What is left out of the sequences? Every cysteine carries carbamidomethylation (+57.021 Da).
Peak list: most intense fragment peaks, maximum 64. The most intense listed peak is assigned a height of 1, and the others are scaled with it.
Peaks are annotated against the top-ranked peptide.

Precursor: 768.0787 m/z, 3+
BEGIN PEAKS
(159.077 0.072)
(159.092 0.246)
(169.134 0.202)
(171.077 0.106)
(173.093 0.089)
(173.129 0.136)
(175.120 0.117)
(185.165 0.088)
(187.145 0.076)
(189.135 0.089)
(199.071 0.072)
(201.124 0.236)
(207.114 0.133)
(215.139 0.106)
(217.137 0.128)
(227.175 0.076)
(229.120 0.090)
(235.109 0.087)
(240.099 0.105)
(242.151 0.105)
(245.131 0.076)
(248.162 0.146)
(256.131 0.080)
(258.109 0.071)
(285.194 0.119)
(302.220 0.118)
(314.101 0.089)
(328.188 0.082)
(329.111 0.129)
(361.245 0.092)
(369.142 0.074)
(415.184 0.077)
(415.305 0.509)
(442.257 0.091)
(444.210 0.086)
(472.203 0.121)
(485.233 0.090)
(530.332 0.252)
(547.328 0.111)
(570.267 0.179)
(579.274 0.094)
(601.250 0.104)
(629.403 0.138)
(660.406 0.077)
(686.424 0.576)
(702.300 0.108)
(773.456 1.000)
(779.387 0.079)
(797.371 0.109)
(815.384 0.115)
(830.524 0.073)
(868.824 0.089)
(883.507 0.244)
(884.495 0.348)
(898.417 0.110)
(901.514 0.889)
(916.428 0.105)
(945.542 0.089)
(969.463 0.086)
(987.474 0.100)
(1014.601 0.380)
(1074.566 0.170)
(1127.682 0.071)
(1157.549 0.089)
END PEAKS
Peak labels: {"189.14": "y1", "302.22": "y2", "415.31": "y3", "530.33": "y4", "629.40": "y5", "686.42": "y6", "773.46": "y7", "901.51": "y8", "1014.60": "y9", "1127.68": "y10", "1074.57": "y19++", "472.20": "b4", "601.25": "b5", "702.30": "b6", "815.38": "b7", "916.43": "b8", "987.47": "b9", "285.19": "y2-NH3", "883.51": "y8-H2O", "884.50": "y8-NH3", "442.26": "y8-H2O++", "797.37": "b7-H2O", "898.42": "b8-H2O", "969.46": "b9-H2O", "1157.55": "b11-H2O", "444.21": "a4", "173.09": "internal TA", "173.13": "internal SL-CO", "187.15": "internal TI-CO", "201.12": "internal SL", "215.14": "internal TI", "227.18": "internal LL", "229.12": "internal DI", "242.15": "internal LQ", "328.19": "internal VDI", "415.18": "internal PMW", "159.09": "immonium W"}
Likeliest peptide: GPMWETITATSLLQSGVDIIR[Methyl] [0.85]
Intensity explained: 73%
Cleavages seen: 17 of 20
Source protein: Corrinoid/iron-sulfur protein small subunit (acsD, Q1PYX6)
Position in protein: 280-300
Measured neutral mass: 2301.214 Da

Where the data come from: The study's record names Candidatus Kuenenia stuttgartensis and Candidatus Brocadia sapporoensis. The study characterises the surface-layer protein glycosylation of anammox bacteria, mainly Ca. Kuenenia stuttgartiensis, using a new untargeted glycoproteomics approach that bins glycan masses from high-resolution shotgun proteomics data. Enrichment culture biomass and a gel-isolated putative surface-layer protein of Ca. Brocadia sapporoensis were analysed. Protease: trypsin. MS/MS on Q Exactive, fragmentation by HCD.